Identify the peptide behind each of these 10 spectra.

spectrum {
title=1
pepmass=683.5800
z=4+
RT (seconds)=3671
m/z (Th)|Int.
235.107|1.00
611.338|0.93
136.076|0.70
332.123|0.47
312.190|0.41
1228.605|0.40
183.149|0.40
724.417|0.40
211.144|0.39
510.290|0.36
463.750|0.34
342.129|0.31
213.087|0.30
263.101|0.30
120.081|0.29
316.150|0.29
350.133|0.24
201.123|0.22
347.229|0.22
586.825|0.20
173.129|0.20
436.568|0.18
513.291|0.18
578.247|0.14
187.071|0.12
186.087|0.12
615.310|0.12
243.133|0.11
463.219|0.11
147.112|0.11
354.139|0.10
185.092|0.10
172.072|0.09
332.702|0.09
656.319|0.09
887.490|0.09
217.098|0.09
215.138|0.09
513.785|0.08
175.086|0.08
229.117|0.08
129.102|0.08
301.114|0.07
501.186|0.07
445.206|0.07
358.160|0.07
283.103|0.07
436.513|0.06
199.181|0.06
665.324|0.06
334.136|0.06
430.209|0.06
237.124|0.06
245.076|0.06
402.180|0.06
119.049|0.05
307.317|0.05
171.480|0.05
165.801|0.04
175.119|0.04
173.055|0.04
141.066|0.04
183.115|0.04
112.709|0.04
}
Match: DFSLDLEADGQPLTPDEYLTYSLK at M+1 (90%)
Elemental formula: C123H184N26O44
Precursor neutral mass: 2730.291 Da (M+1 peak)
Ion assignments:
y1	147.11
y3	347.23
y4	510.29
y5	611.34
y6	724.42
y7	887.49
y10	1228.61
y11++	665.32
b2	263.10
b3	350.13
b4	463.22
b5	578.25
y1-H2O	129.10
y11-H2O++	656.32
b3-H2O	332.12
b4-H2O	445.21
a2	235.11
int(DG)	173.06
int(SL-CO)	173.13
int(PL-CO)	183.15
int(PD-CO)	185.09
int(GQ)	186.09
int(AD)	187.07
int(SL)	201.12
int(PL)	211.14
int(PD)	213.09
int(LT)	215.14
int(LD)	229.12
int(LE)	243.13
int(DE)	245.08
int(DGQ)	301.11
int(PLT)	312.19
int(SLD)	316.15
int(PDE)	342.13
int(DLE)	358.16
immonium F	120.08
immonium Y	136.08

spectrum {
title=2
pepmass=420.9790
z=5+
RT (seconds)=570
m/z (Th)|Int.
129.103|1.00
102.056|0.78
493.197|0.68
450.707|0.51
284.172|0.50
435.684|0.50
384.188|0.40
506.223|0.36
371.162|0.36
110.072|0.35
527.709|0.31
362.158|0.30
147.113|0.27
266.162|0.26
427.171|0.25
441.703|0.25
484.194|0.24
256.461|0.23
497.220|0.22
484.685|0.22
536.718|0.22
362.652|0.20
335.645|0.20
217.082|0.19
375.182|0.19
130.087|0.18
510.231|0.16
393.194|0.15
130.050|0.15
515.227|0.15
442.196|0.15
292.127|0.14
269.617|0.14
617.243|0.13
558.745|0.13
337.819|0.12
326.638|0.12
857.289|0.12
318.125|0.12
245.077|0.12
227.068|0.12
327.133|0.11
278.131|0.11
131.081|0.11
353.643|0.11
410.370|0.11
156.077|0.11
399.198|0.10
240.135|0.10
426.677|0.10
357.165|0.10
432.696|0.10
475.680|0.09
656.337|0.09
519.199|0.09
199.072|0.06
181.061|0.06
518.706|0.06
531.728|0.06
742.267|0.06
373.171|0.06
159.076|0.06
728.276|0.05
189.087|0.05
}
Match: KDDSHSAEDSEDEKEDHK (99%)
Elemental formula: C82H125N25O40
Precursor neutral mass: 2099.859 Da
Ion assignments:
y1	147.11
y2	284.17
y3	399.20
y5	656.34
y6++	393.19
y7++	450.71
y8++	515.23
y9++	558.75
b5++	292.13
b6++	335.65
b7++	371.16
b8++	435.68
b9++	493.20
b10++	536.72
y1-H2O	129.10
y1-NH3	130.09
y2-H2O	266.16
y4-H2O	510.23
y6-H2O++	384.19
y7-H2O++	441.70
y7-NH3++	442.20
y8-H2O++	506.22
b6-H2O++	326.64
b6-NH3++	327.13
b7-H2O++	362.16
b7-NH3++	362.65
b8-H2O++	426.68
b8-NH3++	427.17
b9-H2O++	484.19
b9-NH3++	484.69
b10-H2O++	527.71
int(SA-CO)	131.08
int(SA)	159.08
int(SE-CO)	189.09
int(SE-H2O)	199.07
int(SE)	217.08
int(ED-H2O)	227.07
int(ED)	245.08
int(DEK)	373.17
immonium E	102.06
immonium H	110.07

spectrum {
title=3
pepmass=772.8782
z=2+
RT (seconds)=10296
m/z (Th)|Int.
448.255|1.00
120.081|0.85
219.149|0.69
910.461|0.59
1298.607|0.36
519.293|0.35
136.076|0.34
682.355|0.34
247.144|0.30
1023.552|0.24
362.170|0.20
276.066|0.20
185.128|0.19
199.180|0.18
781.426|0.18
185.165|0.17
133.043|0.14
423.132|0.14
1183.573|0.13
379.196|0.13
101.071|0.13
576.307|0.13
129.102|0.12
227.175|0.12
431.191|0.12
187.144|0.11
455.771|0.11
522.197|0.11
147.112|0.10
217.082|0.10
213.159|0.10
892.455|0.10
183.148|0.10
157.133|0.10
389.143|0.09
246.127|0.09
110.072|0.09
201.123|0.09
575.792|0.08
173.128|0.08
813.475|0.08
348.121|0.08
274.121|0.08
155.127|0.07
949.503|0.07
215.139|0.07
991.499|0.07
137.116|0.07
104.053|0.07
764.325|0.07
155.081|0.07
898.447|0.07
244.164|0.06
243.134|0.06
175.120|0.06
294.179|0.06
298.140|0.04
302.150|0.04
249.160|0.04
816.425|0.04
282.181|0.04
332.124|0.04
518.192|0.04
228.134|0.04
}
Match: VFDC(cam)IEVYAPGFK (99%)
Elemental formula: C73H105N15O20S
Precursor neutral mass: 1543.742 Da
Ion assignments:
y1	147.11
y2	294.18
y4	448.26
y5	519.29
y6	682.36
y7	781.43
y8	910.46
y9	1023.55
y10	1183.57
y11	1298.61
b2	247.14
b3	362.17
b4	522.20
b6	764.33
y1-H2O	129.10
y8-H2O	892.46
a2	219.15
int(PG)	155.08
int(IE-CO)	215.14
int(IE)	243.13
int(C(cam)I-CO)	246.13
int(C(cam)I)	274.12
int(DC(cam))	276.07
int(PGF)	302.15
int(FDC(cam))	423.13
int(DC(cam)IE)	518.19
immonium F	120.08
immonium C(cam)	133.04
immonium Y	136.08

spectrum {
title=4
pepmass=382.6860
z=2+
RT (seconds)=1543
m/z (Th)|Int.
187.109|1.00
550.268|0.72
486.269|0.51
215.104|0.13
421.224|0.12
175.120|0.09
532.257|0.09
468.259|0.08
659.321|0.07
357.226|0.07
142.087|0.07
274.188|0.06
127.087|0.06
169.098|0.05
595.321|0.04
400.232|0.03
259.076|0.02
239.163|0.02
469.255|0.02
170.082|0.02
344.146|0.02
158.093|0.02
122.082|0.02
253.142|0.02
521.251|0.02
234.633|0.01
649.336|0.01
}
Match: DVEM(ox)VR (99%)
Elemental formula: C30H53N9O12S
Precursor neutral mass: 763.357 Da
Ion assignments:
y1	175.12
y2	274.19
y3	421.22
y4	550.27
y5	649.34
b2	215.10
b3	344.15
y1-NH3	158.09
y3-CH4SO	357.23
y4-CH4SO	486.27
y4-H2O	532.26
a2	187.11

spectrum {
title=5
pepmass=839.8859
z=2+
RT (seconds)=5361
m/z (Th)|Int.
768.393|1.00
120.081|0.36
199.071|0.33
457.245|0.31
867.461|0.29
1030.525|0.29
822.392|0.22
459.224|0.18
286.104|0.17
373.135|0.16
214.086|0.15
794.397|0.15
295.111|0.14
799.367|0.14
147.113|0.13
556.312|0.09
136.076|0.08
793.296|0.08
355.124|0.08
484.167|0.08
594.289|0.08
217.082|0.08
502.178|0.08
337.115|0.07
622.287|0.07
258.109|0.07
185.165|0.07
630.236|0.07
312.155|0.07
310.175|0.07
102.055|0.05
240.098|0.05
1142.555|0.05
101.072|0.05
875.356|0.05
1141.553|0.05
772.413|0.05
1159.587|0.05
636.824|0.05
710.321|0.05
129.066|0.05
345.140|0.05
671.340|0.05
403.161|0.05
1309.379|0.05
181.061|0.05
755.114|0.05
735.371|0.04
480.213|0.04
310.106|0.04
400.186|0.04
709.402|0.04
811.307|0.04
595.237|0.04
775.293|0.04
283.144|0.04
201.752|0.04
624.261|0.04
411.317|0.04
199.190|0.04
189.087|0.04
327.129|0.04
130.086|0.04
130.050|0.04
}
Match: ESSSEQYVPDVFYK at M+1 (90%)
Elemental formula: C76H108N16O27
Precursor neutral mass: 1677.757 Da (M+1 peak)
Ion assignments:
y1	147.11
y2	310.18
y3	457.25
y4	556.31
y5	671.34
y6	768.39
y7	867.46
y8	1030.53
b2	217.08
b7	811.31
y1-NH3	130.09
y9-NH3	1141.55
b2-H2O	199.07
b3-H2O	286.10
b4-H2O	373.14
b5-H2O	502.18
b6-H2O	630.24
b7-H2O	793.30
a1	102.06
a2	189.09
int(EQ-H2O)	240.10
int(EQ)	258.11
int(VPD)	312.16
int(SEQ-H2O)	327.13
int(SEQ)	345.14
int(PDVF)	459.22
int(PDVFY)	622.29
immonium Q	101.07
immonium F	120.08
immonium Y	136.08
y9-NH3 13C	1142.56

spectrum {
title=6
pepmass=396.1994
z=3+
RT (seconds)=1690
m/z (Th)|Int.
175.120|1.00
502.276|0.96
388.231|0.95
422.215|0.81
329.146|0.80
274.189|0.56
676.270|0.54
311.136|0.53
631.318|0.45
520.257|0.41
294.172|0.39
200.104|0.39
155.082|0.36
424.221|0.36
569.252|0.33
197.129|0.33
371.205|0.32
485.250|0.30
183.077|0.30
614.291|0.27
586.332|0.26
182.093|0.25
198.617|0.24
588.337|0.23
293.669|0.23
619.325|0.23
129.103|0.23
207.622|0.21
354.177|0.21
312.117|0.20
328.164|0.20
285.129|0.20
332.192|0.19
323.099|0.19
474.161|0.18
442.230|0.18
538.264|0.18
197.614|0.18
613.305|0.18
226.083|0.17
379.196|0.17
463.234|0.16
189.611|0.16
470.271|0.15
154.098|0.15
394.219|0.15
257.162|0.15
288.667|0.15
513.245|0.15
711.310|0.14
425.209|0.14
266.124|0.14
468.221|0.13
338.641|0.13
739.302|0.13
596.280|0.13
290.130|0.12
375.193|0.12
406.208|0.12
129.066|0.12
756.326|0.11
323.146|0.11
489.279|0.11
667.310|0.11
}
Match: QAEINENNVR (99%)
Elemental formula: C47H79N17O19
Precursor neutral mass: 1185.576 Da
Ion assignments:
y1	175.12
y2	274.19
y3	388.23
y4	502.28
y5	631.32
b2	200.10
b3	329.15
b4	442.23
y2-NH3	257.16
y3-NH3	371.21
y4-NH3	485.25
y5-H2O	613.31
y5-NH3	614.29
b2-H2O	182.09
b2-NH3	183.08
b3-H2O	311.14
b3-NH3	312.12
b4-H2O	424.22
b4-NH3	425.21
b5-H2O	538.26
b6-H2O	667.31
int(NNV)	328.16

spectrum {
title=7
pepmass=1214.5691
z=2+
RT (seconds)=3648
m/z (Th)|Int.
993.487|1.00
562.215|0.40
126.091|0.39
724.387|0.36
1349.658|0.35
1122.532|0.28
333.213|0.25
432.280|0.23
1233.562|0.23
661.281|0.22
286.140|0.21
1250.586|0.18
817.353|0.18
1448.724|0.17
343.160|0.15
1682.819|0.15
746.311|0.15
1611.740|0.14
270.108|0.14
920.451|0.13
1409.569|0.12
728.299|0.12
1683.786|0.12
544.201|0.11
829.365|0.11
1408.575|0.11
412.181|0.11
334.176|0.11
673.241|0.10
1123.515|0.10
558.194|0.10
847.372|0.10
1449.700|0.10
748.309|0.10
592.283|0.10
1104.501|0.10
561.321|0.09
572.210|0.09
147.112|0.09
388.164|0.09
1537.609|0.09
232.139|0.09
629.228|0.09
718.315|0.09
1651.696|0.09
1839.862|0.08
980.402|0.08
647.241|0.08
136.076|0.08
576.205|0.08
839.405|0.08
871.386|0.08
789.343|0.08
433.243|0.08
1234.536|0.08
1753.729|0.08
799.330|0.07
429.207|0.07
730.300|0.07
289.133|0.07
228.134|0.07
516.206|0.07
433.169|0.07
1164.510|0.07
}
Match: (ac)-KDGSC(cam)GVAYVVQEPGDYEVSVK (98%)
Elemental formula: C105H162N26O38S
Precursor neutral mass: 2427.124 Da
Ion assignments:
y1	147.11
y3	333.21
y4	432.28
y5	561.32
y6	724.39
y7	839.41
y9	993.49
y10	1122.53
y11	1250.59
y12	1349.66
y13	1448.72
y15	1682.82
b2	286.14
b3	343.16
b6	647.24
b7	746.31
b8	817.35
b9	980.40
b13++	718.32
y10-H2O	1104.50
y11-NH3	1233.56
b4-H2O	412.18
b5-H2O	572.21
b6-H2O	629.23
b7-H2O	728.30
b8-H2O	799.33
int(VQ)	228.13
int(PGD)	270.11
int(VAY)	334.18
int(C(cam)GVA)	388.16
int(PGDY)	433.17
int(VAYV)	433.24
int(PGDYE)	562.22
int(PGDYEV)	661.28
immonium Y	136.08

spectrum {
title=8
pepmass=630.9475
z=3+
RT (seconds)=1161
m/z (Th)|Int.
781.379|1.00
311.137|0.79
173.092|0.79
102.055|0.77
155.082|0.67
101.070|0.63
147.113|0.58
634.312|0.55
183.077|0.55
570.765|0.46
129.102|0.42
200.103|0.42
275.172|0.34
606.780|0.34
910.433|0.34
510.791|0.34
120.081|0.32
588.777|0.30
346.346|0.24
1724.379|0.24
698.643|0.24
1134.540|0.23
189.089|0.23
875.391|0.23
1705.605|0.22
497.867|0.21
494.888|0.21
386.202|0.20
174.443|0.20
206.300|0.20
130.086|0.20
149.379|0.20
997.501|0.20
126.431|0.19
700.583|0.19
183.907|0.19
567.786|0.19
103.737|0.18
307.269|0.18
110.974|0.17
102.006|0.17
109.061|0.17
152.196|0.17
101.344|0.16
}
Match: EAQAQHNNSEFTEEQK at M+1 (90%)
Elemental formula: C77H116N24O32
Precursor neutral mass: 1889.821 Da (M+1 peak)
Ion assignments:
y1	147.11
y2	275.17
y5	634.31
y6	781.38
y7	910.43
y1-H2O	129.10
y1-NH3	130.09
y3-H2O	386.20
b2-H2O	183.08
b3-H2O	311.14
b8-H2O	875.39
a1	102.06
a2	173.09
int(AQ)	200.10
immonium Q	101.07
immonium F	120.08

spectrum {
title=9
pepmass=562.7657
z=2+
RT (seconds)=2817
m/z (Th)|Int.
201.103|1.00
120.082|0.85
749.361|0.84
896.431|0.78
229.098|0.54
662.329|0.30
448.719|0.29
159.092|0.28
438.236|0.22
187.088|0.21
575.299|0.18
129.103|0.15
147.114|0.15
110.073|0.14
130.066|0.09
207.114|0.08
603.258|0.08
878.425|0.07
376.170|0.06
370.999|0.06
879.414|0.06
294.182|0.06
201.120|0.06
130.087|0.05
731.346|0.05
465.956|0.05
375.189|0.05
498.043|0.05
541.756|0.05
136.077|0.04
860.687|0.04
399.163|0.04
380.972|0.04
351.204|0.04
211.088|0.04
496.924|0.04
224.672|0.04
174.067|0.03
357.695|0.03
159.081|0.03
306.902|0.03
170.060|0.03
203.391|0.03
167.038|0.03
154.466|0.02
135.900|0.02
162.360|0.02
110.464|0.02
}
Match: (ac)-WFSSHSGFK (99%)
Elemental formula: C54H69N13O14
Precursor neutral mass: 1123.517 Da
Ion assignments:
y1	147.11
y2	294.18
y3	351.20
y4	438.24
y5	575.30
y6	662.33
y7	749.36
y7++	375.19
y8	896.43
y8++	448.72
b1	229.10
b2	376.17
y1-H2O	129.10
y1-NH3	130.09
y7-H2O	731.35
y8-H2O	878.43
a1	201.10
int(SSHS)	399.16
immonium H	110.07
immonium F	120.08
immonium W	159.09

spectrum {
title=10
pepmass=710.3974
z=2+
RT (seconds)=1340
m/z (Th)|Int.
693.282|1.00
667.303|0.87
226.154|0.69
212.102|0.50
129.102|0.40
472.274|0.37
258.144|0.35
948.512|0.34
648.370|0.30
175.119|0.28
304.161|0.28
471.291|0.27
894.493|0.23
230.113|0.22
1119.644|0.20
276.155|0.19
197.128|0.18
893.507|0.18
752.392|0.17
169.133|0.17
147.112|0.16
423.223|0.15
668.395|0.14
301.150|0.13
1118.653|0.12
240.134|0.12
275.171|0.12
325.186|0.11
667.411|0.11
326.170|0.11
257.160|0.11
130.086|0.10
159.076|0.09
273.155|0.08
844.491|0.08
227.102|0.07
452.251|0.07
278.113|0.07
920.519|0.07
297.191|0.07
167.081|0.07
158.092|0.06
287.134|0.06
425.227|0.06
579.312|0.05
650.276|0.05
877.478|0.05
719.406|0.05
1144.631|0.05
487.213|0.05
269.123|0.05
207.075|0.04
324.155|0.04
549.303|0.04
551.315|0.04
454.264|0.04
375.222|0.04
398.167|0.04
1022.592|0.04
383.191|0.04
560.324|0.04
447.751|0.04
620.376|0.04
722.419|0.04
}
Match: ASAAPKPEPVPVQ(deam)K (99%)
Elemental formula: C64H106N16O20
Precursor neutral mass: 1418.780 Da
Ion assignments:
y1	147.11
y2	276.16
y3	375.22
y4	472.27
y6	668.40
y8	894.49
y8++	447.75
y9	1022.59
y10	1119.64
y10++	560.32
b2	159.08
b3	230.11
b4	301.15
b8	752.39
b9++	425.23
b10	948.51
b12	1144.63
y1-H2O	129.10
y1-NH3	130.09
y2-H2O	258.14
y4-H2O	454.26
y10-H2O++	551.32
b3-H2O	212.10
a4	273.16
a10	920.52
int(AAP)	240.13
int(APK)	297.19
int(PEP)	324.16
int(EPV)	326.17
int(PEPV)	423.22
int(PKPE)	452.25
int(PKPEP)	549.30
int(PKPEPV)	648.37

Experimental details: organism=Homo sapiens. Proteins were proteolysed with trypsin. Precursor fragmentation: HCD.